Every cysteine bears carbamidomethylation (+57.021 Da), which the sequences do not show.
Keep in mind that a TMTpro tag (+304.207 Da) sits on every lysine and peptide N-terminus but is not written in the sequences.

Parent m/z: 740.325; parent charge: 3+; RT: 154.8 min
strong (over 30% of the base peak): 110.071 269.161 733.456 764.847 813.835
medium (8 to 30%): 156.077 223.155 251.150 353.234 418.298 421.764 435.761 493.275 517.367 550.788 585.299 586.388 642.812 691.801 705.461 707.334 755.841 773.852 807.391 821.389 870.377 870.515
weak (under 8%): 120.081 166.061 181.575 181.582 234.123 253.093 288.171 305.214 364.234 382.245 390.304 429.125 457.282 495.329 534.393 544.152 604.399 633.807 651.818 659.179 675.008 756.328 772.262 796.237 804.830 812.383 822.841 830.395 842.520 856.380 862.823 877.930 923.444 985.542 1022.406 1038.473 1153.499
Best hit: LVS[Phospho]FHDDS[Phospho]DEDLLHI
Confidence: 99%
Chemical formula: C85[13C]7H142N20[15N]2O37P2
Theoretical neutral mass: 2217.9557 Da
Backbone bonds with an ion: 5 of 14
Organism: Mus musculus
Fragment ions:
269.161: y2
382.245: y3
495.329: y4
418.298: b1
517.367: b2
862.823: b11²⁺
251.150: y2-H2O
364.234: y3-H2O
923.444: y8-H3PO4
1038.473: y9-H3PO4
1153.499: y10-H3PO4
586.388: b3-H3PO4
733.456: b4-H3PO4
870.515: b5-H3PO4
435.761: b5-H3PO4²⁺
985.542: b6-H3PO4
493.275: b6-H3PO4²⁺
550.788: b7-H3PO4²⁺
691.801: b9-H3PO4²⁺
756.328: b10-H3PO4²⁺
813.835: b11-H3PO4²⁺
870.377: b12-H3PO4²⁺
390.304: a1
253.093: int HD
110.071: H immonium
120.081: F immonium
305.214: whole tag

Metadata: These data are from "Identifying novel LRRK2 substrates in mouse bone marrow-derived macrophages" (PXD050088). Organism of origin: Mus musculus. Cleaved with trypsin. Data were collected with HCD fragmentation on Orbitrap Eclipse.